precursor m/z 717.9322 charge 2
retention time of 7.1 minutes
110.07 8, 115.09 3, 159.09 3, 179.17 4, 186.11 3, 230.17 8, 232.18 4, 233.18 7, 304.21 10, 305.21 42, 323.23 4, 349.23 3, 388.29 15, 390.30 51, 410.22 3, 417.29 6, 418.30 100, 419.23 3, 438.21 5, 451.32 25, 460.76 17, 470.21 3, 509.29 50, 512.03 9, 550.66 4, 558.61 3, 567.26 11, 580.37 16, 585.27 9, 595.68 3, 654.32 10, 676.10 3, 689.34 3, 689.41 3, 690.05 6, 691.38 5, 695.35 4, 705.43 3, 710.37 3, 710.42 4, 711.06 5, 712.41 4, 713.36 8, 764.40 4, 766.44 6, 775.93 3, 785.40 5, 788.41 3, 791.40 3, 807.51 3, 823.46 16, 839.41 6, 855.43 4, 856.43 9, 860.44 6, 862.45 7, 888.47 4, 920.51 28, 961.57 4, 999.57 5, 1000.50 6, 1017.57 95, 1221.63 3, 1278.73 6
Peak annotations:
159.09,imm W
305.21,whole tag
390.30,a1
418.30,b1
438.21,int(PPGW)
451.32,y1
460.76,y5 2+
470.21,int(PGWE)
509.29,y6 2+
567.26,int(PPGWE)
580.37,y2
766.44,y3
823.46,y4
920.51,y5
999.57,y6-H2O
1017.57,y6
Call: [TMTpro]-LPPGWEK[TMTpro]
Assignment confidence: very high
Competing matches: none
Mass error: -2.0 ppm
Intensity explained: 66%
Bonds covered: 6 of 6
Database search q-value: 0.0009
Precursor neutral mass: 1433.850 Da

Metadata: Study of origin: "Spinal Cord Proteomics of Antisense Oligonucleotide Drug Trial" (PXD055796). Source organism: Homo sapiens. The sample: run type: fraction series; material: spinal cord tissue; extract: high-pH reversed-phase peptide fraction; fraction: 23. Protein cleavage by trypsin. The instrument in this experiment was Orbitrap Astral; ions were fragmented by HCD.